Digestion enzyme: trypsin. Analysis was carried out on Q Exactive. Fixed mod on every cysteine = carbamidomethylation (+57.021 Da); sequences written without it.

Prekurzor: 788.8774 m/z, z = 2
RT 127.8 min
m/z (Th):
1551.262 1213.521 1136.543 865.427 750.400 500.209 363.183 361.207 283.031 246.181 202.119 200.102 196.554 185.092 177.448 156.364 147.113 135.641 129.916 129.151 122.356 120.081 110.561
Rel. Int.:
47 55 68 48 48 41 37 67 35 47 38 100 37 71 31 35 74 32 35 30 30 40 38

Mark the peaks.
147.113 = y1 +K | 246.181 = y2 +V | 361.207 = y3 +D | 750.400 = y6 +ELF | 865.427 = y7 +D | 1136.543 = y10 +GDV | 185.092 = b2 +(+42.01)-AA | 200.102 = int. AQ | 120.081 = F immonium

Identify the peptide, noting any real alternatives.
(+42.01)-AAQQGDVDELFDVK
P(correct): 99%

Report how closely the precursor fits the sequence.
Referenced to the computed m/z of 788.8781, the error is -0.9 ppm.

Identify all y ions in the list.
y1, y2, y3, y6, y7 and y10.

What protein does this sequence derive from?
Coatomer subunit epsilon (COPE, A0A671YRG1), residues 2 to 15.